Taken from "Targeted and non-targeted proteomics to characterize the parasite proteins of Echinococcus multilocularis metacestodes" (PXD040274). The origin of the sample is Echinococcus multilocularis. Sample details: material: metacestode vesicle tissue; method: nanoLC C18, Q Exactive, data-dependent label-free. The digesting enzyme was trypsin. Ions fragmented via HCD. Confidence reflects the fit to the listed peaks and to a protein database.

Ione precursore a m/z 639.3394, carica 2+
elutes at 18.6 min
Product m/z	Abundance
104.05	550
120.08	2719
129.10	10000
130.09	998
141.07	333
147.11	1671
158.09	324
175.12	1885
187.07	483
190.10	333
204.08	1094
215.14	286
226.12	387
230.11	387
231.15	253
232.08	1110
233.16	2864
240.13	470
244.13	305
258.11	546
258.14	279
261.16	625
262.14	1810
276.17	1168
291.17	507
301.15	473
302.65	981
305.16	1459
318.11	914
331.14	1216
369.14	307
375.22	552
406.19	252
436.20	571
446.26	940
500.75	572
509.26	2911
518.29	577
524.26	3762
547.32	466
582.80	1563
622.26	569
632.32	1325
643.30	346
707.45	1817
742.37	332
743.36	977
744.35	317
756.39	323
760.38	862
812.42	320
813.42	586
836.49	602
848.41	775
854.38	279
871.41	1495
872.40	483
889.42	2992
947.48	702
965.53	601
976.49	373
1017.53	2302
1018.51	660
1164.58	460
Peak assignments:
y1 +K	147.11
y2 +D	262.14
y3 +L	375.22
y4 +A	446.26
y6 +GE	632.32
y7 +Q	760.38
y8 +E	889.42
y9 +K	1017.53
y9++	509.26
y10 +F	1164.58
y10++	582.80
b2 +IF	261.16
b4 +KE	518.29
y1-H2O	129.10
y1-NH3	130.09
y2-H2O	244.13
y7-H2O	742.37
y7-NH3	743.36
y8-H2O	871.41
y8-NH3	872.40
y9-NH3++	500.75
a2	233.16
int GE	187.07
int EQ-CO	230.11
int KE-H2O	240.13
int EQ	258.11
int KE	258.14
int FK	276.17
F immonium	120.08
Likeliest peptide: IFKEQGEALDK
Estimated confidence: secure, 99%
Molecular formula: C57H92N14O19
Theoretical neutral mass: 1276.6663 Da
Precursor error: -1.6 ppm
Backbone bonds with an ion: 9 of 10
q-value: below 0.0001
Protein match: Malate dehydrogenase, cytoplasmic (EmuJ_000417100, A0A068Y451)
Species: Echinococcus multilocularis